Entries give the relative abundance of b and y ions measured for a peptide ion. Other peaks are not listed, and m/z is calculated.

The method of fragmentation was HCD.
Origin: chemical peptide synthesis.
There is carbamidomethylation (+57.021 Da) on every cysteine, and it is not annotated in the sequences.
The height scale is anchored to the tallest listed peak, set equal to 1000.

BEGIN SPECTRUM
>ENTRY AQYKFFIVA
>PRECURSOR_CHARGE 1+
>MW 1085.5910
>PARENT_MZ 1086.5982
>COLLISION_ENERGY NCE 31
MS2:
200.103:1000 "b2";363.166:408 "b3";491.261:207 "b4";638.330:975 "b5";724.439:136 "y6";785.398:922 "b6";
898.482:471 "b7";997.551:238 "b8"
END SPECTRUM

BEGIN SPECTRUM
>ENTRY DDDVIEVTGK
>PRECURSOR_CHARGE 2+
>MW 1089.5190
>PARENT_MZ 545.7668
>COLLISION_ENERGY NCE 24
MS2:
147.113:10 "y1";204.134:62 "y2";231.061:253 "b2";305.182:113 "y3";346.088:670 "b3";373.226:8 "y7++";
404.250:105 "y4";445.157:274 "b4";488.253:8 "y9++";533.293:376 "y5";558.241:59 "b5";646.377:1000 "y6";
687.283:29 "b6";745.445:212 "y7";786.352:11 "b7";860.472:338 "y8";887.399:13 "b8";975.499:9 "y9"
END SPECTRUM

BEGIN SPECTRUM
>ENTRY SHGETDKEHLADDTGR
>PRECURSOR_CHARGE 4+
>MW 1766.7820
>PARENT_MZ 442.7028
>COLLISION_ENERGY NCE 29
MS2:
175.119:119 "y1";225.098:623 "b2";232.140:180 "y2";282.120:58 "b3";282.125:58 "y5++";333.188:610 "y3";
341.149:95 "b9+++";378.844:30 "b10+++";381.191:19 "y10+++";411.162:119 "b4";440.865:30 "b12+++";442.715:171 "y8++";
448.215:362 "y4";453.216:31 "y12+++";479.208:73 "b13+++";507.236:20 "y9++";511.220:1000 "b9++";512.210:178 "b5";
515.238:115 "y14+++";560.924:53 "y15+++";563.242:816 "y5";567.762:116 "b10++";571.283:81 "y10++";627.237:25 "b6";
628.797:25 "y11++";634.279:649 "y6";679.321:81 "y12++";718.308:23 "b13++";747.363:111 "y7";797.342:279 "b15++"
END SPECTRUM

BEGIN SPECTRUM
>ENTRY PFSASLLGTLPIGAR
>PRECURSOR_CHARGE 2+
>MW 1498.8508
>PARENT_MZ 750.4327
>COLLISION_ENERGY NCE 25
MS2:
175.119:236 "y1";245.128:297 "b2";303.178:59 "y3";332.160:131 "b3";403.198:164 "b4";490.230:149 "b5";
513.314:404 "y5";603.314:236 "b6";716.398:304 "b7";727.446:170 "y7";784.468:1000 "y8";874.467:106 "b9";
897.552:499 "y9";1010.636:143 "y10";1097.668:160 "y11";1255.737:202 "y13"
END SPECTRUM

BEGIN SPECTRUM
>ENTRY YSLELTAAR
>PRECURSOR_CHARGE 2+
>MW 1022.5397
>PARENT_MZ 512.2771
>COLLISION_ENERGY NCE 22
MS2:
175.119:43 "y1";246.156:78 "y2";251.103:725 "b2";266.166:4 "y5++";317.193:205 "y3";330.687:6 "y6++";
364.187:89 "b3";387.229:448 "y7++";418.241:660 "y4";430.745:42 "y8++";493.229:309 "b4";531.325:880 "y5";
606.313:108 "b5";660.367:927 "y6";707.361:34 "b6";773.452:1000 "y7";778.398:12 "b7";849.435:8 "b8";
860.484:451 "y8"
END SPECTRUM

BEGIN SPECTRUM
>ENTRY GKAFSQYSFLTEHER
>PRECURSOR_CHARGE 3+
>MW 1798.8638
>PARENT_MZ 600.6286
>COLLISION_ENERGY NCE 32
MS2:
175.119:299 "y1";186.124:490 "b2";221.114:40 "y3++";257.161:147 "b3";285.635:27 "y4++";304.162:139 "y2";
336.159:132 "y5++";392.701:150 "y6++";404.229:65 "b4";435.211:57 "b8++";441.220:386 "y3";466.235:77 "y7++";
491.261:21 "b5";509.751:78 "y8++";570.263:330 "y4";591.283:119 "y9++";619.320:152 "b6";655.312:67 "y10++";
671.311:1000 "y5";680.333:33 "b12++";698.828:195 "y11++";772.362:99 "y12++";782.383:106 "b7";784.395:480 "y6";
807.881:153 "y13++";931.463:306 "y7";1016.484:113 "b9";1018.495:364 "y8";1181.559:181 "y9";1309.617:32 "y10";
1396.649:47 "y11"
END SPECTRUM

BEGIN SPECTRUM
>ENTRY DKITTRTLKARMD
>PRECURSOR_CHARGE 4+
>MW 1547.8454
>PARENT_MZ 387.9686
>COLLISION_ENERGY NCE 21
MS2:
134.045:50 "y1";244.129:51 "b2";245.139:11 "y6+++";246.615:32 "y4++";265.085:8 "y2";310.663:21 "y5++";
353.217:23 "b9+++";357.213:33 "b3";358.208:18 "b6++";364.538:13 "y9+++";367.205:7 "y6++";376.896:20 "b10+++";
398.220:186 "y10+++";408.732:39 "b7++";417.729:13 "y7++";421.186:40 "y3";428.930:28 "b11+++";435.915:1000 "y11+++";
458.261:7 "b4";465.274:76 "b8++";472.610:39 "b12+++";478.613:127 "y12+++";492.223:223 "y4";529.322:49 "b9++";
546.303:65 "y9++";596.827:133 "y10++";620.318:15 "y5";653.369:14 "y11++";816.457:10 "b7"
END SPECTRUM

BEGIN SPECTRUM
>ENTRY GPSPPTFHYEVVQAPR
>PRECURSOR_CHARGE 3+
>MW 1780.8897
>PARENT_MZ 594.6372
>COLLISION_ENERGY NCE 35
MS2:
155.081:579 "b2";175.119:149 "y1";236.137:17 "y4++";242.114:247 "b3";272.172:129 "y2";285.672:17 "y5++";
339.166:18 "b4";343.209:165 "y3";471.267:351 "y4";537.267:35 "b6";549.788:247 "y9++";557.254:9 "b10++";
570.336:342 "y5";623.322:93 "y10++";669.404:290 "y6";673.846:90 "y11++";684.335:11 "b7";720.351:8 "b13++";
722.373:704 "y12++";770.899:1000 "y13++";798.447:345 "y7";814.415:197 "y14++";821.394:8 "b8";961.510:447 "y8";
984.457:27 "b9";1098.569:219 "y9";1245.637:69 "y10";1346.685:67 "y11";1443.738:142 "y12"
END SPECTRUM

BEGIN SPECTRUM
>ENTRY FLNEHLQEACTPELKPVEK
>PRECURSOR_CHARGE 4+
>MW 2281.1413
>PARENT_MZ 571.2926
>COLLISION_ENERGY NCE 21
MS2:
147.113:12 "y1";261.160:139 "b2";357.231:19 "y6++";375.203:10 "b3";441.727:23 "b7++";470.279:32 "y8++";
472.277:16 "y4";506.248:22 "b8++";510.261:5 "y13+++";520.803:6 "y9++";541.767:12 "b9++";547.955:17 "y14+++";
593.642:29 "y15+++";600.818:33 "y10++";636.337:19 "y11++";636.649:42 "b16+++";636.656:42 "y16+++";641.304:16 "b5";
669.672:26 "b17+++";674.670:1000 "y17+++";700.858:49 "y12++";712.365:210 "y18+++";712.686:270 "b18+++";764.887:22 "y13++";
785.354:6 "b13++";821.429:6 "y14++";842.498:7 "y7";889.959:9 "y15++";939.551:22 "y8"
END SPECTRUM

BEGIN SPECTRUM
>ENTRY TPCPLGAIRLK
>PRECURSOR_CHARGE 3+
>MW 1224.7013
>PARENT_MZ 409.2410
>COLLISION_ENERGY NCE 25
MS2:
147.113:65 "y1";199.108:189 "b2";260.197:19 "y2";265.195:49 "y4++";300.713:73 "y5++";329.224:144 "y6++";
359.138:71 "b3";385.766:85 "y7++";416.298:111 "y3";434.292:788 "y8++";456.191:137 "b4";483.763:60 "b9++";
514.308:1000 "y9++";529.382:188 "y4";540.305:31 "b10++";562.834:663 "y10++";569.275:19 "b5";600.419:80 "y5";
626.297:92 "b6";657.441:465 "y6";697.334:28 "b7";770.525:73 "y7";867.577:232 "y8"
END SPECTRUM

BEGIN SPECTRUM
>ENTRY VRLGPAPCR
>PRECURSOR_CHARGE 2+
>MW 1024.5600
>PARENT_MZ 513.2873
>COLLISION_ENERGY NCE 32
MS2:
175.119:1000 "y1";256.177:350 "b2";297.690:38 "b6++";300.650:116 "y5++";329.160:39 "y6++";335.150:24 "y2";
346.216:53 "b7++";369.261:68 "b3";385.703:36 "y7++";426.282:75 "b4";432.202:236 "y3";463.753:139 "y8++";
503.239:49 "y4";523.335:35 "b5";594.372:941 "b6";600.292:384 "y5";657.314:667 "y6";691.425:26 "b7";
770.398:940 "y7";851.456:334 "b8"
END SPECTRUM

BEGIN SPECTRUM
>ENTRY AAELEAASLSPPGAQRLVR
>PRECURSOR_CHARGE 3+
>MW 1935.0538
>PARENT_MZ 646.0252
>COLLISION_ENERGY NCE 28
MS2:
143.081:239 "b2";175.119:63 "y1";272.124:431 "b3";385.208:144 "b4";497.301:352 "y9++";514.251:114 "b5";
540.817:487 "y10++";585.288:95 "b6";597.359:275 "y11++";640.875:750 "y12++";656.325:55 "b7";676.394:817 "y13++";
711.912:1000 "y14++";743.357:33 "b8";776.434:858 "y15++";832.976:343 "y16++";856.441:15 "b9";897.497:159 "y17++"
END SPECTRUM

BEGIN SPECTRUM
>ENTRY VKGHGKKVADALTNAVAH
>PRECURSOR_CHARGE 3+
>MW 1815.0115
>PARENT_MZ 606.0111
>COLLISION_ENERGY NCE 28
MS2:
156.077:1000 "y1";227.114:533 "y2";228.171:164 "b2";285.192:20 "b3";306.659:23 "y6++";326.182:90 "y3";
363.201:11 "y7++";368.235:90 "b7++";397.219:96 "y4";417.769:171 "b8++";422.251:90 "b4";453.288:252 "b9++";
479.272:17 "b5";510.801:314 "b10++";511.262:141 "y5";546.320:315 "b11++";602.862:547 "b12++";607.367:89 "b6";
612.310:551 "y6";653.385:182 "b13++";697.891:130 "y14++";710.407:98 "b14++";725.394:185 "y7";735.462:43 "b7";
745.926:445 "b15++";766.421:109 "y15++";794.931:565 "y16++";796.431:199 "y8";830.978:415 "b17++";834.531:28 "b8";
858.979:31 "y17++";905.568:17 "b9";911.458:134 "y9";982.495:123 "y10";1020.595:24 "b10";1081.564:39 "y11";
1091.632:14 "b11";1204.716:20 "b12";1209.659:14 "y12";1305.764:12 "b13"
END SPECTRUM